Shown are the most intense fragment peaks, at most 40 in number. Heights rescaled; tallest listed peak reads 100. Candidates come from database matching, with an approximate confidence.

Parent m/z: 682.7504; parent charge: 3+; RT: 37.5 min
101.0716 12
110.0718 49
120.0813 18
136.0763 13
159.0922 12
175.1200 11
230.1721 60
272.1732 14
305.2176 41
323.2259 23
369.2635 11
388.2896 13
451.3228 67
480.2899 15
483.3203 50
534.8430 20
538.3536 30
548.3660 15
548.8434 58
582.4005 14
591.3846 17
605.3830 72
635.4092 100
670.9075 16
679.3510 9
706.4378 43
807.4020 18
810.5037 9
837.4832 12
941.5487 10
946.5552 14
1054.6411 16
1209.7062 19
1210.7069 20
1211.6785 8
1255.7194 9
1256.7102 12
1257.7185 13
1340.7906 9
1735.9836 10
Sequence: (+304.21)-K(+304.21)VEMLMAPSK(+304.21)
Assignment confidence: very strong
Other contenders: none close
Molecular formula: C73[13C]21H163N15[15N]6O23S2
Intensity explained: 52%
Protein: Kinectin (Ktn1, Q61595)
Protein's organism: Mus musculus
Observed mass: 2045.229 Da
Stretches of unproven order: V2-E3
Marked peaks: 451.3228 -> y1; 538.3536 -> y2; 635.4092 -> y3; 706.4378 -> y4; 837.4832 -> y5; 369.2635 -> b1++; 483.3203 -> b3++; 548.8434 -> b4++; 605.3830 -> b5++; 1340.7906 -> b6; 670.9075 -> b6++; 305.2176 -> whole tag

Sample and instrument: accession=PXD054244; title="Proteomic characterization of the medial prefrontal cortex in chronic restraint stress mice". Source organism: Mus musculus. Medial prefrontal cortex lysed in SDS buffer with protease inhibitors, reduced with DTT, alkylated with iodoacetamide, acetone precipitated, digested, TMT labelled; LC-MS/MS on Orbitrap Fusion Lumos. Experimental condition: material: medial prefrontal cortex. Protein cleavage by trypsin. What were the spectra measured on? Orbitrap Fusion Lumos.